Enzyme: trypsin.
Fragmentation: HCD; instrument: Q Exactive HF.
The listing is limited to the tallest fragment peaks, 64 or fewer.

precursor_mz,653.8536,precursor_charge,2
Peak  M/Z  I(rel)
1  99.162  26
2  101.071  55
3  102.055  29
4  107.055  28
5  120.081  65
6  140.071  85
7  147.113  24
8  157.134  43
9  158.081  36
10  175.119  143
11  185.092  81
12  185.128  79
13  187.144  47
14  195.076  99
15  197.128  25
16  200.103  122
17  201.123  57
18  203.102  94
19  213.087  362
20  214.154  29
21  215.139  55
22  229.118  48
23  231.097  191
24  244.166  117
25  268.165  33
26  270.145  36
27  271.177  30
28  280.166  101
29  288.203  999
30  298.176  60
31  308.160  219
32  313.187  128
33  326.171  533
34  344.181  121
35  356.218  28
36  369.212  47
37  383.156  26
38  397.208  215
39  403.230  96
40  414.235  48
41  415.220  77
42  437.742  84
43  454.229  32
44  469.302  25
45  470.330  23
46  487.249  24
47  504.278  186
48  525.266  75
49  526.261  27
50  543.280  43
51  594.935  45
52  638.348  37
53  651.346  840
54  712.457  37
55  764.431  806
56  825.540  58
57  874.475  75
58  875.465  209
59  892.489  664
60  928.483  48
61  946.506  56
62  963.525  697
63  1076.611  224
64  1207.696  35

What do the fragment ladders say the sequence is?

Charge 2+ and m/z 653.8536 put the neutral mass of the precursor at 1305.693 Da.

From the C-terminus, the y series, with water plus one proton (19.018) as its origin:
y1 175.119: +156.101 = R
y2 288.203: +113.084 = L/I
y3 403.230: +115.027 = D
y4 504.278: +101.048 = T
y5 651.346: +147.068 = F
y6 764.431: +113.085 = L/I
y7 892.489: +128.058 = Q
y8 963.525: +71.036 = A
y9 1076.611: +113.086 = L/I
The whole peptide (MH+) lies 230.09 above the last y ion, matching a gap that fits E + T, or M + V (order open)

We read the b series from the N-terminus, starting from a proton (1.007):
b2 231.097: +230.090 = a gap that fits E + T, or M + V (order open)
b3 344.181: +113.084 = L/I
b4 415.220: +71.039 = A
b5 543.280: +128.060 = Q

Reading, N- to C-terminus: <230.090>LAQLFTDLR (unresolved stretches are given as masses). Any L could be I.

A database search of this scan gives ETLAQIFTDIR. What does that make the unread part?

- ET: calculated 230.090, observed 230.090
The peptide's calculated mass is 1305.693 Da.

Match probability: 99%
Ions assigned:
  101.07 imm Q
  102.06 a1
  120.08 imm F
  157.13 internal LA-CO
  175.12 y1
  185.13 internal LA
  187.14 internal TL-CO
  197.13 internal TL-H2O
  200.10 internal AQ
  201.12 internal DI-CO
  203.10 a2
  213.09 b2-H2O
  215.14 internal TL
  229.12 internal DI
  231.10 b2
  271.18 y2-NH3
  288.20 y2
  313.19 internal LAQ
  344.18 b3
  397.21 b4-H2O
  403.23 y3
  414.24 internal TLAQ
  415.22 b4
  437.74 y7-H2O 2+
  487.25 y4-NH3
  504.28 y4
  525.27 b5-H2O
  543.28 b5
  638.35 b6-H2O
  651.35 y5
  764.43 y6
  874.48 y7-H2O
  875.47 y7-NH3
  892.49 y7
  946.51 y8-NH3
  963.53 y8
  1076.61 y9